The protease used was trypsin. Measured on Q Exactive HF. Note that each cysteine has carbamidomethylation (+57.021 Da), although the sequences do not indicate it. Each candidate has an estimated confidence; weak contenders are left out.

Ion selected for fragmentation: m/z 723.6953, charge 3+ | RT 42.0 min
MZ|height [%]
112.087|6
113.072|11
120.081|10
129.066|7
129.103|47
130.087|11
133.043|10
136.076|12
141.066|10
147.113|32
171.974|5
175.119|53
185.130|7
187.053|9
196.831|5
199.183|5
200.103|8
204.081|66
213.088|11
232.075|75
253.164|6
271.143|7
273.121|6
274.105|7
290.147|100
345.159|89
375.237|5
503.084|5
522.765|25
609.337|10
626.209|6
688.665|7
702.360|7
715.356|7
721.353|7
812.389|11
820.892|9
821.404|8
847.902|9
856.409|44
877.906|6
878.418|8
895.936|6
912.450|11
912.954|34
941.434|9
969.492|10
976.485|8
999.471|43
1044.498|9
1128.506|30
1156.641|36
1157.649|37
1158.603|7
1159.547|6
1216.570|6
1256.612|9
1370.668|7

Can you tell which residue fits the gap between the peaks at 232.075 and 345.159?
gap=113.084; residue=leucine or isoleucine (L/I); residue mass=113.084

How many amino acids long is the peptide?
The peptide is 20 residues long.

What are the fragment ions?
175.119 = y1 +R, 375.237 = y3 +IS, 609.337 = y5 +SF, 912.450 = y8 +SSE, 999.471 = y9 +S, 1128.506 = y10 +E, 1256.612 = y11 +K, 1370.668 = y12 +N, 721.353 = y13^2 +A, 820.892 = y15^2 +AQ, 856.409 = y16^2 +A, 912.954 = y17^2 +L, 969.492 = y18^2 +L, 232.075 = b2 +CA, 345.159 = b3 +L, 812.389 = y15-17^2, 847.902 = y16-17^2, 133.043 = a1, 204.081 = a2, 185.130 = int. AL, 200.103 = int. AQ, 112.087 = imm R-17, 120.081 = imm F

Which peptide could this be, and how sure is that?
CALLAAQANKESSSESFISR (prob. 99%)

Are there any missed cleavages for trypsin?
Count: 1. Location: after K10.

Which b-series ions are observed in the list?
b2 and b3.

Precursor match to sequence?
The m/z should be 723.6917 in theory, so the error is +5.0 ppm.